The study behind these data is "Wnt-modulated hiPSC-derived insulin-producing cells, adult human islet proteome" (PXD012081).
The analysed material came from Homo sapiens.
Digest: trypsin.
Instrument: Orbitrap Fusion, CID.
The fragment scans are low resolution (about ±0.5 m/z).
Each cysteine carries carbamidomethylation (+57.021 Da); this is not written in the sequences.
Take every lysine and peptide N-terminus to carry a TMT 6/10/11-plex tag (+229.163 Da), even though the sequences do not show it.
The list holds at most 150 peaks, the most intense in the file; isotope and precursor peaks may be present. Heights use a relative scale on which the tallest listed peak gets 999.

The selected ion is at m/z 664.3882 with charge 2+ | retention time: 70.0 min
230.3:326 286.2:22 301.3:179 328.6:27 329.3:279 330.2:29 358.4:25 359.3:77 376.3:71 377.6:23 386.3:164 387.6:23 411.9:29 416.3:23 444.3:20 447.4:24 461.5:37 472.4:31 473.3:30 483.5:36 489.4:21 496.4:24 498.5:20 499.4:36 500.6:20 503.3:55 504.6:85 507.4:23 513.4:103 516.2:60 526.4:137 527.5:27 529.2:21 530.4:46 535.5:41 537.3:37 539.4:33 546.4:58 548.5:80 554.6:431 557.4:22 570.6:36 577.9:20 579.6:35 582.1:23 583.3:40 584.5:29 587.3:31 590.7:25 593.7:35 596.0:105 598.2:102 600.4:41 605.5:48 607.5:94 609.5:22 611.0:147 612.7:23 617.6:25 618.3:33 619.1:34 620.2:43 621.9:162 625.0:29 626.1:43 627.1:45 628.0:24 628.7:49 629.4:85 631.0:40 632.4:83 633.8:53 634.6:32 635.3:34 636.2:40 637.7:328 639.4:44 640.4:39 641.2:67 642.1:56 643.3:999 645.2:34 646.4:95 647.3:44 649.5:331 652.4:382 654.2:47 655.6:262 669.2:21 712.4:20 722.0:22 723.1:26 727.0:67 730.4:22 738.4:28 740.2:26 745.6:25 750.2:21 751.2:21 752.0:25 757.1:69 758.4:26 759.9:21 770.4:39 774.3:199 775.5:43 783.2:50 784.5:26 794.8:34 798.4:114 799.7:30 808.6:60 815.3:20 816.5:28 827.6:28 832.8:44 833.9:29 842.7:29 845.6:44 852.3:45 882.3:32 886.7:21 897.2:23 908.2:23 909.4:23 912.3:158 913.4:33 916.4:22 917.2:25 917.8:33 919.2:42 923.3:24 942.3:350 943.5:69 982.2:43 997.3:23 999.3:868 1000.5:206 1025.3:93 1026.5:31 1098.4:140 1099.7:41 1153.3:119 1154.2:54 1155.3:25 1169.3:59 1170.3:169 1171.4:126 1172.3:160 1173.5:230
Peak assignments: 774.3 (y6), 942.3 (y8), 999.3 (y9), 329.3 (b1), 386.3 (b2), 798.4 (b6), 912.3 (b7), 1025.3 (b8), 301.3 (a1), 526.4 (a4), 655.6 (parent-18^2), 913.4 (b7 M+1), 943.5 (y8 M+1)
Possible identities:
* VGPAPFNLQR (confidence 0.99)
Modified residues: only the fixed ones | Formula: C58[13C]4H99N16[15N]O15 | Calculated mass: 1326.7611 Da | Mass error: +0.6 ppm | Bond coverage: 6 of 9 | Order not fixed by the main ion series: P3-A4, P5-F6, Q9-R10